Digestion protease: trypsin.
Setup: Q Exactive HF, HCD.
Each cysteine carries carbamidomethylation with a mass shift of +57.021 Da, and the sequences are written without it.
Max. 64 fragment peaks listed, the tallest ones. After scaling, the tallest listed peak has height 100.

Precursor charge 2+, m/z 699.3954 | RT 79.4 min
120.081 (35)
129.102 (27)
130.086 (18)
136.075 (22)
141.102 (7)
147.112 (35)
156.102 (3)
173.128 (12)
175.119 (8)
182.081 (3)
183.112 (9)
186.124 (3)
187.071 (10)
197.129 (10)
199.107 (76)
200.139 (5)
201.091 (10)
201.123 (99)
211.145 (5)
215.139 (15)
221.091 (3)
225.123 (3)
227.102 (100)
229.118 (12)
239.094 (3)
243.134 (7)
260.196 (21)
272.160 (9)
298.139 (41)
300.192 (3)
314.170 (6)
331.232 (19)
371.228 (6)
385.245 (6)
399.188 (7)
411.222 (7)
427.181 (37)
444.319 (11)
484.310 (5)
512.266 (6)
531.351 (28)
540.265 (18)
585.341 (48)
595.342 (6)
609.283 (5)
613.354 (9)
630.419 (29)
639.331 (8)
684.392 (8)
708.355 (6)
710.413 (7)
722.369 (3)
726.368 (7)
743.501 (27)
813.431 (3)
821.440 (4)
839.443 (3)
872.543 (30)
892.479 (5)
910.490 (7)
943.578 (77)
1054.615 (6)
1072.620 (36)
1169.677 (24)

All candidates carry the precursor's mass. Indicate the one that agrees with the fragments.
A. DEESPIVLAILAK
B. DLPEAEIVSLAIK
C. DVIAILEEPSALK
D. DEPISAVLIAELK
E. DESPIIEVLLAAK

B, DLPEAEIVSLAIK. The matched b and y ions number 3 for A, 13 for B, 3 for C, 3 for D and 1 for E.

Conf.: 99%
Assignments: 147.112 is y1; 260.196 is y2; 331.232 is y3; 444.319 is y4; 531.351 is y5; 630.419 is y6; 743.501 is y7; 872.543 is y8; 943.578 is y9; 1072.620 is y10; 1169.677 is y11; 585.341 is y11++; 229.118 is b2; 129.102 is y1-H2O; 130.086 is y1-NH3; 1054.615 is y10-H2O; 201.123 is a2; 199.107 is internal-PE-CO; 211.145 is internal-LP; 215.139 is internal-EI-CO; 225.123 is internal-EI-H2O; 227.102 is internal-PE; 243.134 is internal-EI; 272.160 is internal-SLA; 298.139 is internal-PEA; 300.192 is internal-IVS; 314.170 is internal-AEI; 371.228 is internal-VSLA; 385.245 is internal-SLAI; 411.222 is internal-LPEA; 427.181 is internal-PEAE; 540.265 is internal-PEAEI; 639.331 is internal-PEAEIV